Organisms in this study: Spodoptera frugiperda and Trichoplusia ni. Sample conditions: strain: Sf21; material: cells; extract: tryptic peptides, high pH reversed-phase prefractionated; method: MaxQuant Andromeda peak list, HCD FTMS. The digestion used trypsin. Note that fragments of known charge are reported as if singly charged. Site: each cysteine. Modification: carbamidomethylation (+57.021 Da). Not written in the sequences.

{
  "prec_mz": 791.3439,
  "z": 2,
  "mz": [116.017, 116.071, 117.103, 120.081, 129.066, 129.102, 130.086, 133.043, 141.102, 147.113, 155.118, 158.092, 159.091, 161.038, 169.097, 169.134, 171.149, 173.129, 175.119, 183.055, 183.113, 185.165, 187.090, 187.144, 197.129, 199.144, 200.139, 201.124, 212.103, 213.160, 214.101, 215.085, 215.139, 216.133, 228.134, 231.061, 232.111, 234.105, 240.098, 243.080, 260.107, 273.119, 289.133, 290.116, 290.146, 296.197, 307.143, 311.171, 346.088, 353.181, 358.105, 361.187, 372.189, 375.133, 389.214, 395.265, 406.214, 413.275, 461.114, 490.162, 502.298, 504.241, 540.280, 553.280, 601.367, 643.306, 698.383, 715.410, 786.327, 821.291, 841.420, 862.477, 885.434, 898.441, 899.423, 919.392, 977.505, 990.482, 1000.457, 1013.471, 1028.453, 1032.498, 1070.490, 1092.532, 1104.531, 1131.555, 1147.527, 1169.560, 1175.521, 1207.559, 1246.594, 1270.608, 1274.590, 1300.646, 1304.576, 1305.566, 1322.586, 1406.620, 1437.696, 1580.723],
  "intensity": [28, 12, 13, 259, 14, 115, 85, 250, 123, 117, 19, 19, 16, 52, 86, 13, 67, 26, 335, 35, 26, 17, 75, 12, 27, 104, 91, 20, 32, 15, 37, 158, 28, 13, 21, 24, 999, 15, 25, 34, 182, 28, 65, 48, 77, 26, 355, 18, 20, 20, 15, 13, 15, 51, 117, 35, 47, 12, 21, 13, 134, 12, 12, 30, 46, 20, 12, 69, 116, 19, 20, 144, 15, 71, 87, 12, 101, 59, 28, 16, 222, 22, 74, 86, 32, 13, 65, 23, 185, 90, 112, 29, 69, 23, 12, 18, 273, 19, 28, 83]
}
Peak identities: {"175.119": "y1 +R", "290.146": "y2 +D", "389.214": "y3 +V", "502.298": "y4 +I", "601.367": "y5 +V", "715.410": "y6 +N", "862.477": "y7 +F", "977.505": "y8 +D", "1092.532": "y9 +D", "1207.559": "y10 +D", "1322.586": "y11 +D", "260.107": "b2 +CV", "375.133": "b3 +D", "490.162": "b4 +D", "158.092": "y1-NH3", "273.119": "y2-NH3", "372.189": "y3-NH3", "698.383": "y6-NH3", "1304.576": "y11-H2O", "1305.566": "y11-NH3", "133.043": "a1", "232.111": "a2", "185.165": "VI-CO internal", "213.160": "VI internal", "231.061": "DD internal", "346.088": "DDD internal", "361.187": "FNV internal", "461.114": "DDDD internal", "120.081": "imm F"}
Sequences that fit:
1. CVDDDDFNVIVDR 0.99
Mods: only the fixed ones
Elemental formula: C65H100N18O26S
Matched intensity: 48%
Bond coverage: 11 of 12
Neutral mass: 1580.673 Da
Stretches of unproven order: C1-V2